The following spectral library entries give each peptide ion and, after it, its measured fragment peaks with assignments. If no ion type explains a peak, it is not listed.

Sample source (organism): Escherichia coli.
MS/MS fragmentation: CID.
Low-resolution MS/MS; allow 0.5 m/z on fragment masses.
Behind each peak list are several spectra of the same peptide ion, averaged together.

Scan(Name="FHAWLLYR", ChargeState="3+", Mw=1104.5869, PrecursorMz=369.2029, x=np.array([226.20,271.80,285.20,328.40,338.30,384.90,451.30,452.30,466.30,542.20,543.20,564.40,655.40,656.40]), h=np.array([20,4,2,42,100,46,83,16,3,10,4,3,39,13]), ann=["y3^2","b4^2","b2","b5^2","y2","b6^2","y3","y3+i","b7^2","b4","b4+i","y4","b5","b5+i"])
Conf.: high, 98%

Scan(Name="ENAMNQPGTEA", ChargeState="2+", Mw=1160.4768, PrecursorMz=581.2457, x=np.array([201.10,219.10,315.30,428.20,446.10,456.30,457.40,474.20,475.30,543.20,544.10,584.30,602.30,603.30,670.30,671.30,672.40,688.30,689.30,698.40,716.40,717.30]), h=np.array([3,2,5,8,12,10,3,100,11,9,1,4,23,4,13,38,7,92,16,4,20,5]), ann=["y2-H2O","y2","b3","b4-H2O","b4","y5-H2O","y5-H2O+i","y5","y5+i","b5-NH3","b5-NH3+i","y6-H2O","y6","y6+i","b6-H2O","b6-NH3","b6-NH3+i","b6","b6+i","y7-H2O","y7","y7+i"])
Conf.: high, 99%

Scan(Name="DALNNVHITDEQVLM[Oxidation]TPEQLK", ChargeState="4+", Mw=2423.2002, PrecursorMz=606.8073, x=np.array([488.30,614.50,615.40,676.10,715.50,725.50,741.00,862.30]), h=np.array([11,13,4,38,14,44,100,17]), ann=["y8^2","y5","y5+i","b12^2","y6","b13^2","y19-H2O^3","y7"])
Conf.: high, 99%

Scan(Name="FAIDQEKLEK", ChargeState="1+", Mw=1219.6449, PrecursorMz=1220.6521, x=np.array([517.30,518.30,628.30,629.30,686.30,687.30,704.30,705.20,756.40,774.30,832.20,833.20,889.30,927.40,928.30,945.40,946.40,1056.60,1074.40,1075.60,1202.60]), h=np.array([13,3,10,4,9,5,15,4,15,21,19,4,13,56,18,79,24,14,100,32,54]), ann=["y4","y4+i","y5-H2O","y5-H2O+i","b6-H2O","b6-H2O+i","b6","b6+i","y6-H2O","y6","b7","b7+i","y7","b8-H2O","b8-H2O+i","b8","b8+i","b9-H2O or y9-NH3","b9","b9+i","p-H2O"])
Conf.: high, 99%

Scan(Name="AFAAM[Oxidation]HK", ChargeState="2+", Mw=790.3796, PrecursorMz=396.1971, x=np.array([120.10,191.10,219.10,284.30,287.30,290.10,360.80,387.50,431.30,432.40,502.20,503.40,555.30,573.30,574.40,645.30,646.30]), h=np.array([11,26,21,3,24,6,25,39,5,2,21,7,7,100,25,5,2]), ann=["immonium F","a2","b2","y2","y5^2","b3","y6^2","p-H2O^2","y3","y3+i","y4","y4+i","y5-H2O","y5","y5+i","b6","b6+i"])
Conf.: high, 98%